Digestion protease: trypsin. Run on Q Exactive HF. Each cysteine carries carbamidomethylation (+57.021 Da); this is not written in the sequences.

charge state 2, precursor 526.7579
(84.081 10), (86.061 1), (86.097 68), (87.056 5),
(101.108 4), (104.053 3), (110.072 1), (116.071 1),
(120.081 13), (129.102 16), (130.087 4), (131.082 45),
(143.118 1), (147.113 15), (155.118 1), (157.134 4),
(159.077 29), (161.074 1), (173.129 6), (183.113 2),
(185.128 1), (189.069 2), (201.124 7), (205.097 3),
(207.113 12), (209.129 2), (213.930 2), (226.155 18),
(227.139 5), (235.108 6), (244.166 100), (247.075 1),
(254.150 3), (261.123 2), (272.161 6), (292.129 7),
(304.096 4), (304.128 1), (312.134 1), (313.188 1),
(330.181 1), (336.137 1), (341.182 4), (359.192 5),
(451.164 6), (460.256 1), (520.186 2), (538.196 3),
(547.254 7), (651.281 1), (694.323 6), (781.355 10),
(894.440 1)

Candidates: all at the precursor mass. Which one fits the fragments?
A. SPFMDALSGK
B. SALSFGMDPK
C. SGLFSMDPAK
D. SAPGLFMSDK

B. Matched b and y ions by option: 1 for A, 9 for B, 1 for C and 3 for D.

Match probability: 99%
Fragment assignments: 244.166 y2, 86.097 L/I immonium, 131.082 a2, 159.077 b2, 226.155 y2-H2O, 129.102 y1-H2O, 147.113 y1, 120.081 F immonium, 207.113 int(SF-CO), 84.081 K-NH3 immonium, 781.355 y7, 547.254 y5, 201.124 int(LS), 292.129 int(SFG), 235.108 int(SF), 694.323 b7, 173.129 int(LS-CO), 272.161 b3, 451.164 int(FGMD), 227.139 y2-NH3, 359.192 b4, 130.087 y1-NH3, 341.182 b4-H2O, 304.096 int(GMD), 157.134 int(AL-CO), 101.108 K immonium, 104.053 M immonium, 205.097 int(FG), 254.150 b3-H2O, 189.069 int(GM), 183.113 int(LS-H2O), 185.128 int(AL), 894.440 y8, 247.075 int(MD), 336.137 int(FGM), 161.074 int(GM-CO)